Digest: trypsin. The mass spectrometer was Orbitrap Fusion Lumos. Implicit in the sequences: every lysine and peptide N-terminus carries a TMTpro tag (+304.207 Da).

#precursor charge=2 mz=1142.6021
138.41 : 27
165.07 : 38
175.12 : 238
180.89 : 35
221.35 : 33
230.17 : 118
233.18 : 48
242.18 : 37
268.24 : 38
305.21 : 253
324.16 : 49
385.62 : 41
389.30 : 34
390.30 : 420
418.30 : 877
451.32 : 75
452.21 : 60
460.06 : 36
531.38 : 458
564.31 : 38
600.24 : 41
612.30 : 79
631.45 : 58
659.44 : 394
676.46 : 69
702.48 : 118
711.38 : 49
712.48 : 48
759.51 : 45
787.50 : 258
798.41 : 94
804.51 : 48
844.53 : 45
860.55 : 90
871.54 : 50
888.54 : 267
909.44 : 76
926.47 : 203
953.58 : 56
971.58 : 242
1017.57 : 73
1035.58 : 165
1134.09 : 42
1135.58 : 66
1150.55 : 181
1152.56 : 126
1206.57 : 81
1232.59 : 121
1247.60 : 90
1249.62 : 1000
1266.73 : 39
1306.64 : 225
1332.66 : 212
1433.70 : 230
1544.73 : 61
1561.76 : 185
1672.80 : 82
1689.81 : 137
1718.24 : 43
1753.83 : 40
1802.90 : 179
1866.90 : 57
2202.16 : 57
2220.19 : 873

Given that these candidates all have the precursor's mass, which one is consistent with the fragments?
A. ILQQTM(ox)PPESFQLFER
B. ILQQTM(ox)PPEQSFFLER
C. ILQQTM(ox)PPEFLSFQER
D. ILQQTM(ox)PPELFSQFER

B, namely ILQQTM(ox)PPEQSFFLER. For the b and y ions, the match counts are 13 for A, 15 for B, 12 for C and 12 for D.

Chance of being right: 0.99
Assigned peaks:
* 175.12 = y1
* 564.31 = y4
* 711.38 = y5
* 798.41 = y6
* 926.47 = y7
* 1152.56 = y9
* 1249.62 = y10
* 1753.83 = y14
* 1866.90 = y15
* 418.30 = b1
* 531.38 = b2
* 659.44 = b3
* 787.50 = b4
* 888.54 = b5
* 1035.58 = b6
* 909.44 = y7-17
* 1232.59 = y10-17
* 1332.66 = y11-64
* 1433.70 = y12-64
* 1561.76 = y13-64
* 1689.81 = y14-64
* 1802.90 = y15-64
* 971.58 = b6-64
* 1017.57 = b6-18
* 390.30 = a1
* 631.45 = a3
* 759.51 = a4
* 860.55 = a5
* 1134.09 = prec-17^2
* 324.16 = internal PPE
* 452.21 = internal PPEQ
* 305.21 = cleaved tag